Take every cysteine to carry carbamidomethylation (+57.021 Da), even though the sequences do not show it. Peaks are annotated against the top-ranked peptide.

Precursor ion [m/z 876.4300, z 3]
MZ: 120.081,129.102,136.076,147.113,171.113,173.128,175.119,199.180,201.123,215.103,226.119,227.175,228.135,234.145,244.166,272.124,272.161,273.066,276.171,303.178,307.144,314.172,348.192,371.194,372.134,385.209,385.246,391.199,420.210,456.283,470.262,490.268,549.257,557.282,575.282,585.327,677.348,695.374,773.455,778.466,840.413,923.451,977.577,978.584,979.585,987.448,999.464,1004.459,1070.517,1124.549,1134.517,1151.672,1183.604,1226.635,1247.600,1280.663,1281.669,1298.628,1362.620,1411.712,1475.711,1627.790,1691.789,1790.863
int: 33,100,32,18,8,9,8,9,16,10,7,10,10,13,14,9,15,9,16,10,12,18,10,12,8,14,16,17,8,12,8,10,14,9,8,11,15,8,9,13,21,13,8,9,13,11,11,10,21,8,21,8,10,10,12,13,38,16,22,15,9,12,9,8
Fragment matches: y1 at 147.113, y2 at 234.145, y4 at 420.210, y5 at 549.257, y6 at 677.348, y7 at 840.413, y8 at 987.448, y9 at 1134.517, y10 at 1247.600, y11 at 1362.620, y12 at 1475.711, y14 at 1691.789, b2 at 276.171, b3 at 391.199, b4 at 490.268, b7 at 773.455, y1-H2O at 129.102, y8-CH4SO at 923.451, y9-CH4SO at 1070.517, y10-CH4SO at 1183.604, y11-CH4SO at 1298.628, y12-CH4SO at 1411.712, y14-CH4SO at 1627.790, y15-CH4SO at 1790.863, b19-NH3^2 at 1124.549, int DVV at 314.172, int ALY at 348.192, int DVVA at 385.209, immonium F at 120.081, immonium Y at 136.076
Peptide: FKDVVALYSELDIFM[Oxidation]YKEGESK (90%)
Modified residues: oxidation on M15
Monoisotopic mass: 2626.2877 Da

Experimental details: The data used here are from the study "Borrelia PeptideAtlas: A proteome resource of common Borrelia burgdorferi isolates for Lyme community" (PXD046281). In terms of species, the sample is from Borreliella burgdorferi. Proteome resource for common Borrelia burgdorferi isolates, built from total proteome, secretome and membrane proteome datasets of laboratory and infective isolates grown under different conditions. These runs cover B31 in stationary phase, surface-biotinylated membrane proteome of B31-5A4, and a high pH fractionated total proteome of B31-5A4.